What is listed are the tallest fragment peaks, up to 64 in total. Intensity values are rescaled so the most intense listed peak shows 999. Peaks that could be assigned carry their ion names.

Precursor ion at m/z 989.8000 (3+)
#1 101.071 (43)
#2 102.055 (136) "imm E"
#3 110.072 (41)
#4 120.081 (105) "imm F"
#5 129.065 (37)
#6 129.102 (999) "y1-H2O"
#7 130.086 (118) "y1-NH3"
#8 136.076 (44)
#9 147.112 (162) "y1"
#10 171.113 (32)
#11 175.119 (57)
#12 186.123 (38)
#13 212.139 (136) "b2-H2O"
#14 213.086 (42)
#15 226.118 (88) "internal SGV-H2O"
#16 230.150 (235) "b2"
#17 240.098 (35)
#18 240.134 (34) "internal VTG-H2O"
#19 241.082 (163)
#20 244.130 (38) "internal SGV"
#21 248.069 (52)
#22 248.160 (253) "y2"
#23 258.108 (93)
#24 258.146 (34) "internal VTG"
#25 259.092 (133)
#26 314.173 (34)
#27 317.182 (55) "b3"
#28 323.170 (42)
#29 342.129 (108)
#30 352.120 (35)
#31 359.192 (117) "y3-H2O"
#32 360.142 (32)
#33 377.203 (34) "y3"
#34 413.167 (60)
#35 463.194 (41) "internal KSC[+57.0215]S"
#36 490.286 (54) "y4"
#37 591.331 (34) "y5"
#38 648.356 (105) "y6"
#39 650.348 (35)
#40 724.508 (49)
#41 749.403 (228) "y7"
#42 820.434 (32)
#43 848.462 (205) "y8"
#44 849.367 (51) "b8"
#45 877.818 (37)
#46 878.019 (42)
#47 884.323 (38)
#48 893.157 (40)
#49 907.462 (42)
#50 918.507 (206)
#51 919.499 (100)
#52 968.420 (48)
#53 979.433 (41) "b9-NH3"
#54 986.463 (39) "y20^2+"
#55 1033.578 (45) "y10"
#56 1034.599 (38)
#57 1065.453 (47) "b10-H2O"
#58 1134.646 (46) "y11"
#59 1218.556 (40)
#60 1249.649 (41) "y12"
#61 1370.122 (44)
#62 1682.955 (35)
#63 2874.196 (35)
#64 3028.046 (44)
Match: TKSC[+57.0215]SGVEFSTSGSSN[+0.9840]TDTGKVTGTLETK (0.60); else TKSC[+57.0215]SGVEFSTSGSSNTDTGKVTGTLETK via the M+1 peak (0.40)
Source protein: Non-selective voltage-gated ion channel VDAC2 (VDAC2, P45880); Species: Homo sapiens

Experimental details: The sample under study is from Homo sapiens. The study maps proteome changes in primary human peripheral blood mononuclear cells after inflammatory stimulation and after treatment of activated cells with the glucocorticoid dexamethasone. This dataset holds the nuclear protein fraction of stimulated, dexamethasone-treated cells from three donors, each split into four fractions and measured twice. Experimental condition: material: peripheral blood mononuclear cells; treatment: inflammatory stimulation plus dexamethasone; extract: nuclear proteins; method: Q Exactive LC-MS/MS. Proteins were cut into peptides with trypsin. Peptides were fragmented with HCD.